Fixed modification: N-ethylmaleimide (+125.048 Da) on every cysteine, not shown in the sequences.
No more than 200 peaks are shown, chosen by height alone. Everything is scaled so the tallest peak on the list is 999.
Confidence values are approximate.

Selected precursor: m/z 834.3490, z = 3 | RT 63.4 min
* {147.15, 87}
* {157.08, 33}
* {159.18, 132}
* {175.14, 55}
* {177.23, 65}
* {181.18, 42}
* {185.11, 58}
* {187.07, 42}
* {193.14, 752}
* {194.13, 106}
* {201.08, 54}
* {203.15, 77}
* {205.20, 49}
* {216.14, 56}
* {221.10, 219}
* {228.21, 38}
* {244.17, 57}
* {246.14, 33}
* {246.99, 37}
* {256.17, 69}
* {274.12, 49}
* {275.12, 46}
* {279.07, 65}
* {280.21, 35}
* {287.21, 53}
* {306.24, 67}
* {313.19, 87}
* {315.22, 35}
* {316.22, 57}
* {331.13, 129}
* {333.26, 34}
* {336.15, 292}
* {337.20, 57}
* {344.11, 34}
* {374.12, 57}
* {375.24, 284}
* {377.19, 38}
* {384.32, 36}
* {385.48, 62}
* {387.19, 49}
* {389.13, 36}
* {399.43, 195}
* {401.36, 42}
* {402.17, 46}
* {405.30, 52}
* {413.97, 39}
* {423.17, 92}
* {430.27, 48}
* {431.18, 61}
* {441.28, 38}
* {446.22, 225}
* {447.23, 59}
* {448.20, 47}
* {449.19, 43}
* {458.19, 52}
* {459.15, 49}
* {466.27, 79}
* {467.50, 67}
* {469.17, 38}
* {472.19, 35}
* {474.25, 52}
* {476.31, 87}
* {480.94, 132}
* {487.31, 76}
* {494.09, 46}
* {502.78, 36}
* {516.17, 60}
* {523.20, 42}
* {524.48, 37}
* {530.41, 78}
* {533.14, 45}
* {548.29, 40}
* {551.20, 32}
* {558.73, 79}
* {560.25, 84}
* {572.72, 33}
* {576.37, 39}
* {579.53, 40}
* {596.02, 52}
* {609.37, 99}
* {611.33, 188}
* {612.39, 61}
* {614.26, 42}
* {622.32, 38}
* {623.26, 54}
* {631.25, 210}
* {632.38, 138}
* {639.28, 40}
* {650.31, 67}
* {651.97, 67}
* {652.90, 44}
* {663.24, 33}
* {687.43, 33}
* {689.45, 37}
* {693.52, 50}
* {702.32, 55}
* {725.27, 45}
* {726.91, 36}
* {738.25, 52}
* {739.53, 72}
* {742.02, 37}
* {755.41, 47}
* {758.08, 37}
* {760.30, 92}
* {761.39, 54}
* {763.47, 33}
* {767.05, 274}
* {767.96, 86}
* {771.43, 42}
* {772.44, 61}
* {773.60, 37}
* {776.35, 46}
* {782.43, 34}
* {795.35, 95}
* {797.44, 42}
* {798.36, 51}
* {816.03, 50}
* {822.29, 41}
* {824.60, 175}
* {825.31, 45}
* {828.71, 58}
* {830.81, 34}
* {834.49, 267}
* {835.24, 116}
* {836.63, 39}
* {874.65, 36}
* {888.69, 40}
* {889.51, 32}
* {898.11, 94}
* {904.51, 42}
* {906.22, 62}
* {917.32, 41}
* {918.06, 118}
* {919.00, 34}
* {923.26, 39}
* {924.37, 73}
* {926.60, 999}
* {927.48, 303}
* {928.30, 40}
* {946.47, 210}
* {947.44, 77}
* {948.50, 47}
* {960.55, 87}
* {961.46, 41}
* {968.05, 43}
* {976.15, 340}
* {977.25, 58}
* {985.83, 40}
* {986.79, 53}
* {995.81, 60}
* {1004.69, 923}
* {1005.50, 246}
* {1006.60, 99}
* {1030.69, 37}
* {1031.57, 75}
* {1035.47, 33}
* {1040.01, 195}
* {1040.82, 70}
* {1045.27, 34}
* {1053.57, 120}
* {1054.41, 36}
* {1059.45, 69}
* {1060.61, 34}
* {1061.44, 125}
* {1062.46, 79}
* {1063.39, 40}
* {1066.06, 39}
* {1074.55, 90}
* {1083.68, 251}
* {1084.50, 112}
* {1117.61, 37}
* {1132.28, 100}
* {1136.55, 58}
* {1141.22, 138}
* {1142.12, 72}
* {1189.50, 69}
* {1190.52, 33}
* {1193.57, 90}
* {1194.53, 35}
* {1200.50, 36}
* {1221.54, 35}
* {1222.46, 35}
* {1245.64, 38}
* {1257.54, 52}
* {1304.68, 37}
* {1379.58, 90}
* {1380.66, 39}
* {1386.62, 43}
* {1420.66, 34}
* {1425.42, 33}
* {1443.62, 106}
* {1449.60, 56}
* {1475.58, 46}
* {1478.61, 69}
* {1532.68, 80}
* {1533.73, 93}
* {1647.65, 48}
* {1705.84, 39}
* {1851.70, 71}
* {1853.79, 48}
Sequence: GYDSAGVGFDGGNDKDWEANACK
Assignment confidence: near certain, 99%
Modified residues: only the fixed ones | Matched intensity: 42% | Cleavages seen: 19 of 22 | From protein: Glutamine--fructose-6-phosphate aminotransferase [isomerizing] 1 (GFPT1, Q06210) | Protein positions: 34-56 | Taxon: Homo sapiens | Order not fixed by the main ion series: G1-Y2, G12-D14
Labelled peaks: 147.15: y(1)+, 159.18: immonium W, 193.14: a(2)+, 203.15: b(2)-H2O+, 221.10: b(2)+, 336.15: b(3)+, 375.24: y(2)+, 423.17: b(4)+, 446.22: y(3)+, 447.23: y(3)+ 13C, 551.20: b(6)+, 560.25: y(4)+, 631.25: y(5)+, 650.31: b(7)+, 760.30: y(6)+, 761.39: y(6)+ 13C, 767.05: y(13)++, 824.60: y(14)++, 898.11: y(15)++, 926.60: y(16)++, 946.47: y(7)+, 947.44: y(7)+ 13C, 976.15: y(17)++, 1004.69: y(18)++, 1040.01: y(19)++, 1061.44: y(8)+, 1062.46: y(8)+ 13C, 1074.55: y(20)-H2O++, 1083.68: y(20)++, 1141.22: y(21)++, 1189.50: y(9)+, 1190.52: y(9)+ 13C, 1475.58: y(12)+, 1532.68: y(13)+, 1533.73: y(13)+ 13C, 1647.65: y(14)+, 1851.70: y(16)+

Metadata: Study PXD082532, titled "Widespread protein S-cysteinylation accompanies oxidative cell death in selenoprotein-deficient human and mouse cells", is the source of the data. Species in the dataset: Homo sapiens and Mus musculus. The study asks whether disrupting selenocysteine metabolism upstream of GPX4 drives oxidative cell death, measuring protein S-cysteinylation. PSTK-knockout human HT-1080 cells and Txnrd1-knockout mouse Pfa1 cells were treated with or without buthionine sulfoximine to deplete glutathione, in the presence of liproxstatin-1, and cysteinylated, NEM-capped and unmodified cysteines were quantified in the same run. Experimental condition: extract: in-gel tryptic digest. The proteins were cleaved with trypsin. Acquisition: HCD on Orbitrap Fusion Lumos. Fragment m/z values are accurate only to about 0.5.